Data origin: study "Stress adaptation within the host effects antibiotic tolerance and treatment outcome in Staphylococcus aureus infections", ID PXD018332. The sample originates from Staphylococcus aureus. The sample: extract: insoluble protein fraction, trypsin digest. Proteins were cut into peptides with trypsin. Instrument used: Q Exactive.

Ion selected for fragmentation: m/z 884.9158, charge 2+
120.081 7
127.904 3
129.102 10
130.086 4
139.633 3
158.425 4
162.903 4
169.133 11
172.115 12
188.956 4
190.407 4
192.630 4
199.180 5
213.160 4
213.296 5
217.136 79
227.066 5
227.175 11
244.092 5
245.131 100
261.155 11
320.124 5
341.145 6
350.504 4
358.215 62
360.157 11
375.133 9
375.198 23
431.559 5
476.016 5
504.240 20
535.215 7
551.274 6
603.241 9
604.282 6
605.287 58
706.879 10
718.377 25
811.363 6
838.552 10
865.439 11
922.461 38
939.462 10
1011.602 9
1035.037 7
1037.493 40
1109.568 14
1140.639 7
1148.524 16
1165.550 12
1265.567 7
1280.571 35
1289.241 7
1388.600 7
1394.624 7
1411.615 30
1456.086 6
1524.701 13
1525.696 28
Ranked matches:
- MLLMDQDGFLTENNK (very high, 99%)
Chemical formula: C75H121N19O26S2
Calculated monoisotopic mass: 1767.8172 Da
Explained intensity: 74%
Cleavages seen: 12 of 14
Residues whose order the peaks leave open: M1-L2, N14-K15
Assigned peaks:
Imm-F 120.08
y1-H2O 129.10
y1-NH3 130.09
internal LL-CO 199.18
a2 217.14
internal LL 227.18
internal DQ 244.09
b2 245.13
y2 261.16
internal DGF 320.12
b3 358.22
internal LMD 360.16
internal MDQ 375.13
y3 375.20
y4 504.24
b5 604.28
y5 605.29
y6 718.38
y7 865.44
y8 922.46
y9 1037.49
y10-NH3 1148.52
y10 1165.55
y11 1280.57
b12 1394.62
y12 1411.62
y13 1524.70